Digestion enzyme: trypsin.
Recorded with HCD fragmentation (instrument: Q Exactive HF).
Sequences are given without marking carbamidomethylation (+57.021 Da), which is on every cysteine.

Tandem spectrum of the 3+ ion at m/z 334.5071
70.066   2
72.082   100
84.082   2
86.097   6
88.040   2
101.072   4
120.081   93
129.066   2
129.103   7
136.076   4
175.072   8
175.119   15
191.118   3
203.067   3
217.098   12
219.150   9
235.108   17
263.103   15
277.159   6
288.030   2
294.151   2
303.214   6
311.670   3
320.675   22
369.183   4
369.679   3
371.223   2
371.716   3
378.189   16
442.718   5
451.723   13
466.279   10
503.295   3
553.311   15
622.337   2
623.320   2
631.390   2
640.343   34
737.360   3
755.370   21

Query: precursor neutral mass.
By the relation M = (m/z − 1.00728) × 3, M is 1000.499 Da.

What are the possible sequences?
  VFDSSYKR (prob. 0.99)

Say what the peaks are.
y1 175.12 | y2 303.21 | y3 466.28 | y4 553.31 | y4 2+ 277.16 | y5 640.34 | y5 2+ 320.68 | y6 755.37 | y6 2+ 378.19 | y7 2+ 451.72 | y5-H2O 622.34 | y5-NH3 623.32 | y5-H2O 2+ 311.67 | y6-H2O 737.36 | y6-H2O 2+ 369.18 | y6-NH3 2+ 369.68 | y7-H2O 2+ 442.72 | a2 219.15 | int SS 175.07 | int DS 203.07 | int FD-CO 235.11 | int FD 263.10 | imm V 72.08 | imm K-NH3 84.08 | imm D 88.04 | imm F 120.08 | imm Y 136.08

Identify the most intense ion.
The ion imm V accounts for m/z 72.082: the immonium ion of valine.

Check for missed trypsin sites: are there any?
Uncut after K7; total 1.